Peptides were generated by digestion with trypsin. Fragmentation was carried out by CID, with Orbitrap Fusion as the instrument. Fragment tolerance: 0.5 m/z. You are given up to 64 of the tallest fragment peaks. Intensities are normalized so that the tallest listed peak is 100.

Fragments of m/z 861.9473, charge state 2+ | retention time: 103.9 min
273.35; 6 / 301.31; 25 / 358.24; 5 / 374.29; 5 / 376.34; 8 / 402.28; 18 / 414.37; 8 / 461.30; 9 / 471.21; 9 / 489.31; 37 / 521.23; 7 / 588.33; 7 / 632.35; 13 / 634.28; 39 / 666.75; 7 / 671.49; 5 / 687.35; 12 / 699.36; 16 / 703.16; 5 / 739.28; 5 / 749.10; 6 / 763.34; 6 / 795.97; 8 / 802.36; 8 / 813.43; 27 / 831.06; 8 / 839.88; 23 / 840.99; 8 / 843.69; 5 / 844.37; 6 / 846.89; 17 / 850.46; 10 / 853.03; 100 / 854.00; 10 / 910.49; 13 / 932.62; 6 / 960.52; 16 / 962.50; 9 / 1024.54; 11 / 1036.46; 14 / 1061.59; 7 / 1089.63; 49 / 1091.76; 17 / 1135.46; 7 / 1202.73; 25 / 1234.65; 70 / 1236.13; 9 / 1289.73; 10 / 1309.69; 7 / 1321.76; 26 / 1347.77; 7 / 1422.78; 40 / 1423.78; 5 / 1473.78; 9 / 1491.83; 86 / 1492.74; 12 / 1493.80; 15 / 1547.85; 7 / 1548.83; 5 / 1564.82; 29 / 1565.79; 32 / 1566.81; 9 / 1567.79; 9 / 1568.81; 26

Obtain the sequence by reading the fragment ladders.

Taking the precursor at m/z 861.9473 with its charge of 2+, we get a neutral mass of 1721.880 Da.

Beginning at water plus a proton (19.018), read the y ions from the C-terminus:
y(n) 521.23: +502.21 = an open gap
y(n) 634.28: +113.05 = L/I
y(n) 763.34: +129.06 = E
y(n) 910.49: +147.15 = F
y(n) 1024.54: +114.05 = N
y(n) 1234.65: +210.11 = a gap consistent with L/I + P
y(n) 1321.76: +87.11 = S
y(n) 1422.78: +101.02 = T
Step from the last y ion to MH+: 300.11 = A with the terminal +229.16

We read the b series from the N-terminus, starting from a proton (1.007):
b1 301.31: +300.30 = A with the terminal +229.16
b2 402.28: +100.97 = T
b3 489.31: +87.03 = S
b5 699.36: +210.05 = a gap consistent with L/I + P
b6 813.43: +114.07 = N
b7 960.52: +147.09 = F
b8 1089.63: +129.11 = E
b9 1202.73: +113.10 = L/I
b10 1289.73: +87.00 = S
b12 1491.83: +202.10 = a gap consistent with A + M, or D + S, or T + T
b13 1548.83: +57.00 = G
The gap from the last b ion to the whole peptide (MH+, less water) is 156.05, which corresponds to R

Putting the steps together: [TMT6plex]-ATS(210.05 Da)NFELS(202.10 Da)GR. This is not a full sequence. Each L may be isoleucine.

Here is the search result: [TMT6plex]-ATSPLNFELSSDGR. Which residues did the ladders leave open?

The gap of 210.05 is PL, calculated 210.137.
The gap of 202.10 is SD, calculated 202.059.
The peptide's calculated mass is 1721.879 Da.

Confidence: firm, 99%
Fragment assignments:
* 273.35 = a1+
* 301.31 = b1+
* 374.29 = a2+
* 402.28 = b2+
* 461.30 = a3+
* 471.21 = b3-H2O+
* 489.31 = b3+
* 521.23 = y5+
* 634.28 = y6+
* 671.49 = a5+
* 699.36 = b5+
* 763.34 = y7+
* 813.43 = b6+
* 853.03 = parent-H2O++
* 910.49 = y8+
* 932.62 = a7+
* 960.52 = b7+
* 1024.54 = y9+
* 1061.59 = a8+
* 1089.63 = b8+
* 1202.73 = b9+
* 1234.65 = y11+
* 1289.73 = b10+
* 1321.76 = y12+
* 1422.78 = y13+
* 1423.78 = y13+ iso1
* 1473.78 = b12-H2O+
* 1491.83 = b12+
* 1492.74 = b12+ iso1
* 1548.83 = b13+